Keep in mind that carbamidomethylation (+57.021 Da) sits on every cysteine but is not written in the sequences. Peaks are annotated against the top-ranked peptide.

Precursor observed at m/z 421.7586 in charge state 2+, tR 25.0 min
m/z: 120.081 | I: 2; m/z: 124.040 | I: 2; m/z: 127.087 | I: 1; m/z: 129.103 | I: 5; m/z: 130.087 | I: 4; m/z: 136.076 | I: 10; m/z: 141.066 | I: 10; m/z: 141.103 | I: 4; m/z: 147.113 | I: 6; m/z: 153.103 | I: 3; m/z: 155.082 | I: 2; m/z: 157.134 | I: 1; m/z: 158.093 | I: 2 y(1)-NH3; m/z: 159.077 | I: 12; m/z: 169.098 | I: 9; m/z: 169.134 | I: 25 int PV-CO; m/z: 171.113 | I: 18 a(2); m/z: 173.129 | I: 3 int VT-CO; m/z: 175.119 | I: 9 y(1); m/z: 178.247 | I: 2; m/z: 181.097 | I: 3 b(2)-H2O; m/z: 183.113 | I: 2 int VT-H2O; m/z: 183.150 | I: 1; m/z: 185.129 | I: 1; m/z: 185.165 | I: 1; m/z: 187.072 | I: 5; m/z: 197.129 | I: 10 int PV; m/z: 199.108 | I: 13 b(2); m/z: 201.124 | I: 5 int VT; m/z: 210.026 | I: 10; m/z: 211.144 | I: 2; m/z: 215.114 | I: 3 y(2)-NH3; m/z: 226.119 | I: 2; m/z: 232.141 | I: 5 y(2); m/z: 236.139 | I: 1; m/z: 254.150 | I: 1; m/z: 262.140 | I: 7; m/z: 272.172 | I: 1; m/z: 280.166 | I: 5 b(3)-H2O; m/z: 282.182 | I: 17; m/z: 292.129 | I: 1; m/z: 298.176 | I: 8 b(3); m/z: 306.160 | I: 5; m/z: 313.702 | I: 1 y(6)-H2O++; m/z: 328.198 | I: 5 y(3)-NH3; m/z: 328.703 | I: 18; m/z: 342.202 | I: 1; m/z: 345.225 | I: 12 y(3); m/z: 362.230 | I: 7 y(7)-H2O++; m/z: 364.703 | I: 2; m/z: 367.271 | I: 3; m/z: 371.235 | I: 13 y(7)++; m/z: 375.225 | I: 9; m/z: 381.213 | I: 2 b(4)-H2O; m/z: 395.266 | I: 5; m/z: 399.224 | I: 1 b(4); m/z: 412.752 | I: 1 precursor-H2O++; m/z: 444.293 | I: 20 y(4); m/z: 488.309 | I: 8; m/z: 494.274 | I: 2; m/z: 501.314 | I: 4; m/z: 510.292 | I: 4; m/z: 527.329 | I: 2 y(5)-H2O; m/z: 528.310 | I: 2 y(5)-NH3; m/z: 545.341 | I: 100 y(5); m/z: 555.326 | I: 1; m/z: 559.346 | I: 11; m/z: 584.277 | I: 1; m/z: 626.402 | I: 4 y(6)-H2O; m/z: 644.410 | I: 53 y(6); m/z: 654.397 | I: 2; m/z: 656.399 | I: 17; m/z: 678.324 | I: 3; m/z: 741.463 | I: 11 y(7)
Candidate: TPVTVIGR (prob. 99%)
Elemental formula: C37H67N11O11
Theoretical neutral mass: 841.5022 Da
Error: +0.6 ppm
Cleavages seen: 7 of 7
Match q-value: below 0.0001

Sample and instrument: Material from Moorella thermoacetica ATCC 39073 was analysed. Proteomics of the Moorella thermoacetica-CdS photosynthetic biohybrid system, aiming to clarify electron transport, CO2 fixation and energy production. Sample conditions: strain: ATCC 39073. Enzyme used for proteolysis: trypsin. Instrument = Orbitrap Fusion Lumos; fragmentation = HCD.